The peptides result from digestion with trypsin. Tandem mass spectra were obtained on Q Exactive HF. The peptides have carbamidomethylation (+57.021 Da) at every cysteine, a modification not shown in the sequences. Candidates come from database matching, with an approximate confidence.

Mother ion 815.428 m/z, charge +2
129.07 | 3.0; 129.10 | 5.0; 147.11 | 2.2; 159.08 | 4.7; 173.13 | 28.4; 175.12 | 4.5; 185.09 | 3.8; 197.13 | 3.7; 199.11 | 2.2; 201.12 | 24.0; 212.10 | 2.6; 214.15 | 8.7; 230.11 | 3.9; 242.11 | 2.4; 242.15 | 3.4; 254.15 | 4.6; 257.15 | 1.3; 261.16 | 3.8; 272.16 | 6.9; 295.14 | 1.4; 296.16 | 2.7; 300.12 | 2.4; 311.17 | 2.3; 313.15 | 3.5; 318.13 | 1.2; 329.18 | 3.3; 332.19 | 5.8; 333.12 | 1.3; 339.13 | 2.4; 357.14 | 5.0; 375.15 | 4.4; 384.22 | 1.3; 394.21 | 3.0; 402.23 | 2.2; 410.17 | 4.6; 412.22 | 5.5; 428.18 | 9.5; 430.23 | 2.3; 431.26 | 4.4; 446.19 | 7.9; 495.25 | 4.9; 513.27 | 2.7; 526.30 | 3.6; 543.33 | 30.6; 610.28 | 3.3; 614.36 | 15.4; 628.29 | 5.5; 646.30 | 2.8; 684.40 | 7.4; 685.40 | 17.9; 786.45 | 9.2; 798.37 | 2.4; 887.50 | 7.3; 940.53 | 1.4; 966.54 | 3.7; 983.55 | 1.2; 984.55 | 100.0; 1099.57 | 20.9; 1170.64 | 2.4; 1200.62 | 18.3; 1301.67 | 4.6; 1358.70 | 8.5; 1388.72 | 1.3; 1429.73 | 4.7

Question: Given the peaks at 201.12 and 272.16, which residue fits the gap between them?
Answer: A gap of 71.04 fits alanine (A), residue mass 71.04.

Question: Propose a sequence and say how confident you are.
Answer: SLAGTTDPTTAAPGTIR
Match confidence: firm
Could also be: -

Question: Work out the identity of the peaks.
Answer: 129.07 [int(AG)] | 159.08 [int(GT)] | 173.13 [a2] | 175.12 [y1] | 199.11 [int(PT)] | 201.12 [b2] | 212.10 [int(AGT-18)] | 230.11 [int(AGT)] | 254.15 [b3-18] | 272.16 [b3] | 300.12 [int(TTD-18)] | 311.17 [b4-18] | 318.13 [int(TTD)] | 329.18 [b4] | 375.15 [int(GTTD)] | 402.23 [a5] | 412.22 [b5-18] | 430.23 [b5] | 513.27 [b6-18] | 526.30 [y5-17] | 543.33 [y5] | 614.36 [y6] | 646.30 [b7] | 685.40 [y7] | 786.45 [y8] | 887.50 [y9] | 966.54 [y10-18] | 984.55 [y10] | 1099.57 [y11] | 1200.62 [y12] | 1301.67 [y13] | 1358.70 [y14] | 1429.73 [y15]
Another precursor seems to contribute: QIAM[+15.9949]NAGLEPGVVANK (2+, m/z 814.43): 147.11 [y1] | 242.15 [b2] | 261.16 [y2] | 332.19 [y3] | 431.26 [y4] | 684.40 [y7] | 983.55 [y10]